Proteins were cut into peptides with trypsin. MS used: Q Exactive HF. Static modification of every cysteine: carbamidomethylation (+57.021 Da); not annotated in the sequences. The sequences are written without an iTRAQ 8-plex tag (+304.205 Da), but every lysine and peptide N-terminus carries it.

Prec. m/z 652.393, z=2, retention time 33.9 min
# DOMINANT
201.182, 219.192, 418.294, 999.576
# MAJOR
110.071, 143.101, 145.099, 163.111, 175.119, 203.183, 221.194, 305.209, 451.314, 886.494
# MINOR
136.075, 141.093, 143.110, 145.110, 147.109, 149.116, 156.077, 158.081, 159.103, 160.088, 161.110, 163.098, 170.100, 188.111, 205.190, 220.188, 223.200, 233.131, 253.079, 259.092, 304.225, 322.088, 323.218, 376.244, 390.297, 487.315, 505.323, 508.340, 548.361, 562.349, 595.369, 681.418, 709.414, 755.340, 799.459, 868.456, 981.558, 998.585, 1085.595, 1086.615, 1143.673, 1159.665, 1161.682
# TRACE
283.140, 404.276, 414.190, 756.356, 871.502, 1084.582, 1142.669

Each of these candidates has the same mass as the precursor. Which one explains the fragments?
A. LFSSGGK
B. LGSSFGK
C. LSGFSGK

Answer: C

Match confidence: 99%
Interpreted peaks:
- cleaved tag, 305.209
- a1, 390.297
- b1, 418.294
- y1, 451.314
- b2-H2O, 487.315
- b2, 505.323
- y2, 508.340
- b3, 562.349
- y3, 595.369
- a4, 681.418
- b4, 709.414
- y5, 799.459
- y6, 886.494